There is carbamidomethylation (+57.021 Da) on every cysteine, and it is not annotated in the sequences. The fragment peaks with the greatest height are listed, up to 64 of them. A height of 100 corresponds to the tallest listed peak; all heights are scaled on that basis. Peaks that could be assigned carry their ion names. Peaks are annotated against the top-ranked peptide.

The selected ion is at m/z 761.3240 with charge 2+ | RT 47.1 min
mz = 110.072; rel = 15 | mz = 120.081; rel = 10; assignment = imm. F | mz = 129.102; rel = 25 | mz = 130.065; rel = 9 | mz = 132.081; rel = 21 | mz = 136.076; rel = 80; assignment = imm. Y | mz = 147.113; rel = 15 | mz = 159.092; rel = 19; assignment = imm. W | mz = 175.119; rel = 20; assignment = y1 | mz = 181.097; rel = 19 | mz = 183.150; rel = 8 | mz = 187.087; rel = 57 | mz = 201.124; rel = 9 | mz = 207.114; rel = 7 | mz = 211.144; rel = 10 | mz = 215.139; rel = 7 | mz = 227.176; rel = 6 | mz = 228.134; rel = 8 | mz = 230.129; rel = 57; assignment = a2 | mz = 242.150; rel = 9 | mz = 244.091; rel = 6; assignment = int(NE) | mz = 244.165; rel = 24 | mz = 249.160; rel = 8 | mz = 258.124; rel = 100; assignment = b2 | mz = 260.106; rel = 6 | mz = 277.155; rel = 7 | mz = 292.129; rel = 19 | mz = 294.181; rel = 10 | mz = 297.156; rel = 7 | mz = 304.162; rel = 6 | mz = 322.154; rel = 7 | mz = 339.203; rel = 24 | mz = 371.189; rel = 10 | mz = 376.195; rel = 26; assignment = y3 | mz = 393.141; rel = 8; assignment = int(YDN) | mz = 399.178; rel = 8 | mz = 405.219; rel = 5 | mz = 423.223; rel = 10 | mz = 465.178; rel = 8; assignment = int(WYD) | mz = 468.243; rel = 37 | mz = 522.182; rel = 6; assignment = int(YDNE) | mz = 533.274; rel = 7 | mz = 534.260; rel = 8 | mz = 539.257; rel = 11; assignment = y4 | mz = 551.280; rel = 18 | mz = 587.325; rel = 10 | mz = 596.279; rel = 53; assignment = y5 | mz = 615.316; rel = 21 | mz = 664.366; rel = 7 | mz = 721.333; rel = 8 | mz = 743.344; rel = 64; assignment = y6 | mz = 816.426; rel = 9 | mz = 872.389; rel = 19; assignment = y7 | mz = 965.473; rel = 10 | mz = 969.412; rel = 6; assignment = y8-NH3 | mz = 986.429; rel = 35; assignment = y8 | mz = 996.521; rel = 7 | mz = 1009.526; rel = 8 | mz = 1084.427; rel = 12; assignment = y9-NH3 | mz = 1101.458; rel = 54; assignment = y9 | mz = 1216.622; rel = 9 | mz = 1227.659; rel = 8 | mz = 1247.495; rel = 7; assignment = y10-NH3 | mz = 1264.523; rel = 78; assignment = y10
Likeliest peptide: AWYDNEFGYSNR
Estimated confidence: very high
Calculated monoisotopic mass: 1520.6321 Da
Bonds covered: 9 of 11
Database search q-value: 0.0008
Protein's organism: Psylliodes chrysocephalus
Precursor neutral mass: 1520.633 Da
Specificity: one end was not made by the enzyme
Residues the ladder does not order: A1-W2, S10-N11

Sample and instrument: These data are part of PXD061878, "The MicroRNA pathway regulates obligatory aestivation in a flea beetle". The sample under study is from Psylliodes chrysocephalus. Sample details: material: whole body, adult females (pool of 4). The sample was digested using trypsin. Mass spectrometer: Q Exactive. Fragmentation method: HCD.